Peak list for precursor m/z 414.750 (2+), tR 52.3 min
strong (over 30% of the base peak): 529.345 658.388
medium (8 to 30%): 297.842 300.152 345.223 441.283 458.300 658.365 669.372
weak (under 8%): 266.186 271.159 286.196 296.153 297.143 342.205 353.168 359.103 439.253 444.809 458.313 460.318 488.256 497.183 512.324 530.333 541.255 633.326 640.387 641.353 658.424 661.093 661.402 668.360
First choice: GLEALGLR (99%)
Modifications: none
Chemical formula: C36H65N11O11
Calculated monoisotopic mass: 827.4865 Da
Intensity explained: 64%
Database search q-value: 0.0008
Organism: Flavobacterium johnsoniae
Observed mass: 827.485 Da
Order taken from the database: G1-L2, G6-R8
What each peak is:
300.152: b3
345.223: y3
441.283: y4-NH3
458.313: y4
512.324: y5-NH3
529.345: y5
641.353: y6-NH3
658.388: y6

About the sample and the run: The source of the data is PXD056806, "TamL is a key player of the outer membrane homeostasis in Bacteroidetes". Sample species: Flavobacterium johnsoniae. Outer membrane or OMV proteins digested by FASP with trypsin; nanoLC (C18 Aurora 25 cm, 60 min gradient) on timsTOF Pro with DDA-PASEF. Experimental condition: medium: CYE medium. Protein digestion was performed with trypsin. The data come from timsTOF Pro.